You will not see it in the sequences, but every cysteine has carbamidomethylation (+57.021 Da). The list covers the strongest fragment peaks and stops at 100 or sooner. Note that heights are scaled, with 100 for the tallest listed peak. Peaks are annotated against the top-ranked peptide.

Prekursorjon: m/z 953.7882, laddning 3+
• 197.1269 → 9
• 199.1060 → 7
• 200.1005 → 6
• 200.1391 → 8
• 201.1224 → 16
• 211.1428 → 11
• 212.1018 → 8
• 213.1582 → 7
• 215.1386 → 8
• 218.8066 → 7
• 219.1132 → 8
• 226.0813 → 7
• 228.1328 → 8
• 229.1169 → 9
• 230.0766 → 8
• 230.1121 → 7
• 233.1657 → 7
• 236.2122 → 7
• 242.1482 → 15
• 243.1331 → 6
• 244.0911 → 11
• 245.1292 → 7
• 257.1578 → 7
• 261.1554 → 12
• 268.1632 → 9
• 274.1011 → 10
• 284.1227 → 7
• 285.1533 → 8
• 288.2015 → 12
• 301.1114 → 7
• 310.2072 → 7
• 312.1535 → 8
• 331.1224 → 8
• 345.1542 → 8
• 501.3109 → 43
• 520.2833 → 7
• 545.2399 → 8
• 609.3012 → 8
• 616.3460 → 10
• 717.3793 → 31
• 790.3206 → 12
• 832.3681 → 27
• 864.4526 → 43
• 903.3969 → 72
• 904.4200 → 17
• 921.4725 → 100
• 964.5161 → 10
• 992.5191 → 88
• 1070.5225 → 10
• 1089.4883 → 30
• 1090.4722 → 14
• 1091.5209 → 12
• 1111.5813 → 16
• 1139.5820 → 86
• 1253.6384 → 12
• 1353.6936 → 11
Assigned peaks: 288.2015: y2 +IR, 501.3109: y4 +NV, 616.3460: y5 +D, 717.3793: y6 +T, 864.4526: y7 +F, 921.4725: y8 +G, 992.5191: y9 +A, 1139.5820: y10 +F, 1353.6936: y12 +TL, 211.1428: b2 +IP, 832.3681: b7, 903.3969: b8 +A, 1089.4883: b9 +W, 197.1269: int. TL-H2O, 213.1582: int. VI, 215.1386: int. TL, 219.1132: int. FA, 230.0766: int. DN, 244.0911: int. ADG, 274.1011: int. SAD, 331.1224: int. TDN, 345.1542: int. CLA
Best candidate: IPSCTCLAWSADGSTLFAGFTDNVIR
Conf.: 99%
Modifications: only the fixed ones; Error: +2.1 ppm; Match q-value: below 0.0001; From protein: Uncharacterized protein (PHATRDRAFT_28694, B7G365); Organism: Phaeodactylum tricornutum

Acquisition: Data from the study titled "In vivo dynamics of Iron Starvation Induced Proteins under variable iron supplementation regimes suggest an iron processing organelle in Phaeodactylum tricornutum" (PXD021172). In terms of species, the sample is from Phaeodactylum tricornutum. Conditions of this sample: material: cells. The proteins had been digested by trypsin. MS instrument: Q Exactive Plus.